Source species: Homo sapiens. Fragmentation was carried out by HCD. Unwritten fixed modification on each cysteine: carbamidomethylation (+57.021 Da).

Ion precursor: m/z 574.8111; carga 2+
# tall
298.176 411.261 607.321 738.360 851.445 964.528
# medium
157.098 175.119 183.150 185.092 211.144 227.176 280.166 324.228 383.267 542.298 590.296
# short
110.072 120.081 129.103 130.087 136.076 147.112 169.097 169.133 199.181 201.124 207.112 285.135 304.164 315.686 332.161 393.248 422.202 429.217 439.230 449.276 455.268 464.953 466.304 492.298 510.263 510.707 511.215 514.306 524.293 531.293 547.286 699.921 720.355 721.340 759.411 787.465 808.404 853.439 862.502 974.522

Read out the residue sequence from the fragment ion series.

The precursor appears at m/z 574.8111 with charge 2+; its neutral mass is 1147.608 Da.

y ladder, read from the C-terminal end, beginning with water plus a proton (19.018):
y1 175.119: +156.101 = R
y3 439.230: +264.111 = a gap that fits T + Y (order open)
y4 510.263: +71.033 = A
y5 607.321: +97.058 = P
y6 738.360: +131.039 = M
y7 851.445: +113.085 = L/I
y8 964.528: +113.083 = L/I
Beyond the last y ion, up to the whole peptide (MH+): 184.09 = a gap that fits P + S (order open)

The b ladder begins at 1.007 (a proton) and is read from the N-terminus:
b2 185.092: +184.085 = a gap that fits P + S (order open)
b3 298.176: +113.084 = L/I
b4 411.261: +113.085 = L/I
b5 542.298: +131.037 = M

Combined: {184.085}LLMPA{264.111}R. These steps give only the mass of each gap. Leu and Ile weigh the same, so both are written L.

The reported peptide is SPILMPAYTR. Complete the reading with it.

184.085 Da is SP, whose residues add up to 184.085.
264.111 Da is YT, whose residues add up to 264.111.
The peptide's calculated mass is 1147.606 Da.

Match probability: 99%
Assignments:
136.08	immonium Y
157.10	a2
169.10	int(PA)
175.12	y1
183.15	int(PI-CO)
185.09	b2
199.18	int(IL-CO)
211.14	int(PI)
227.18	int(IL)
280.17	b3-H2O
298.18	b3
304.16	y5^2+
324.23	int(PIL)
332.16	int(PAY)
383.27	a4
393.25	b4-H2O
411.26	b4
422.20	y3-NH3
439.23	y3
455.27	int(PILM)
510.26	y4
514.31	a5
524.29	b5-H2O
531.29	y9^2+
542.30	b5
590.30	y5-NH3
607.32	y5
720.36	y6-H2O
721.34	y6-NH3
738.36	y6
851.45	y7
964.53	y8